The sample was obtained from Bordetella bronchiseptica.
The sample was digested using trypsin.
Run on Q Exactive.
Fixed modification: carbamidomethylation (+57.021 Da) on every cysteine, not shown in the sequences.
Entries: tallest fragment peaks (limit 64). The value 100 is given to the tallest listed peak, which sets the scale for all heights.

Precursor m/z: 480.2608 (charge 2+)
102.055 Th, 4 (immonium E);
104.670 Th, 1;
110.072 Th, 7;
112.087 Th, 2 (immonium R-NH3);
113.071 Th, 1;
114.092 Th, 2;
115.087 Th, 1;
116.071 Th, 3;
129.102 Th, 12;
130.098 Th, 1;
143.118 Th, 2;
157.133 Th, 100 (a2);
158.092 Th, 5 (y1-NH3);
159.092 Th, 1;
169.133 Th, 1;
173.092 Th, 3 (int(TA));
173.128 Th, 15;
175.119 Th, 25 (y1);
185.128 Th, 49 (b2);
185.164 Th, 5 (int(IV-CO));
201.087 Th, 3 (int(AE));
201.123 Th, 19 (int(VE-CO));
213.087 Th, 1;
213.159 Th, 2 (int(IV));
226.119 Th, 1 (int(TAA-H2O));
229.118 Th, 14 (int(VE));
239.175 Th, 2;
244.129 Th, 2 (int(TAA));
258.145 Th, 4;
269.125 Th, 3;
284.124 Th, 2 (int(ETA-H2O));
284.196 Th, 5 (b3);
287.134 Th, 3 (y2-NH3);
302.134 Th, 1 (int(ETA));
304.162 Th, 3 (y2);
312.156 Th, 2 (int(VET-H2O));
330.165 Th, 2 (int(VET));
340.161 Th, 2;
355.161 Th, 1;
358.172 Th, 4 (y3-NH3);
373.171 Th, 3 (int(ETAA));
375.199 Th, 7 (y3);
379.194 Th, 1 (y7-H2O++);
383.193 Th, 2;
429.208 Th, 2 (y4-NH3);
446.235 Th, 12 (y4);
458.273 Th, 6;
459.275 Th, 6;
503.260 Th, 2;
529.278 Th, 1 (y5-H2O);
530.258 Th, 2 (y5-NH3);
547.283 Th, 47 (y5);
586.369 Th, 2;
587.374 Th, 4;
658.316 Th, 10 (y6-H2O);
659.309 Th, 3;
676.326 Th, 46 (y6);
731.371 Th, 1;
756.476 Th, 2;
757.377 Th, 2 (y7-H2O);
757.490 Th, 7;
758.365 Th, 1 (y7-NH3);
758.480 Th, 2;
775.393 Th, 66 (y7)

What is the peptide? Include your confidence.
AIVETAAER (confidence 99%)

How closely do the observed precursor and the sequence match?
Against the calculated m/z of 480.2615, the error is -1.4 ppm.

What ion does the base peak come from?
Ion a2 is the peak at m/z 157.133: the first 2 residues (AI), charge 1+, minus CO.

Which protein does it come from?
Universal stress family protein (L490_2472, A0ABR4RI98), residues 98 to 106.

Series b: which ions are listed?
b2 and b3.